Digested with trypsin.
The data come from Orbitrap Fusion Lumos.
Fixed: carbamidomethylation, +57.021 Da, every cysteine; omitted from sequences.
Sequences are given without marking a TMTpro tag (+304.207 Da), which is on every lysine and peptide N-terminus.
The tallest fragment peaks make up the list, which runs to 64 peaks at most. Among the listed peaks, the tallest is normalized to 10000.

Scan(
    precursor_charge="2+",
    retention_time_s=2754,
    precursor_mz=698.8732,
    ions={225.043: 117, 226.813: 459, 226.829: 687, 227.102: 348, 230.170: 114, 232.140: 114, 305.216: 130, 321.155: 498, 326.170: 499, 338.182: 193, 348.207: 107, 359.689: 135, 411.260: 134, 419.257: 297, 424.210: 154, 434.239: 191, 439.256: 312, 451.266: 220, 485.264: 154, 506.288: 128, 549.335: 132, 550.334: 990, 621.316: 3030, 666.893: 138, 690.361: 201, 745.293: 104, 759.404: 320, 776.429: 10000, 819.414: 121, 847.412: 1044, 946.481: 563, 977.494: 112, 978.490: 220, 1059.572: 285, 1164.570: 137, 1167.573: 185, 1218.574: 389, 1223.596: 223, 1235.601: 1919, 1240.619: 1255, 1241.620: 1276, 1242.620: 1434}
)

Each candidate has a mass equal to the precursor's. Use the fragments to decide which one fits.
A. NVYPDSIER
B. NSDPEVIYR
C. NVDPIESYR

The answer is B. Matching b and y ions: 2 for A, 11 for B and 4 for C.

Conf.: 0.99
Labelled peaks: int(PE) 227.102, tag ion 305.216, y2-NH3 321.155, int(PEV) 326.170, y2 338.182, b1 419.257, y3-NH3 434.239, int(PEVI) 439.256, y3 451.266, b2 506.288, y4 550.334, b3 621.316, p-NH3^2 690.361, y6-NH3 759.404, y6 776.429, a5 819.414, b5 847.412, b6 946.481, y8 978.490, b7 1059.572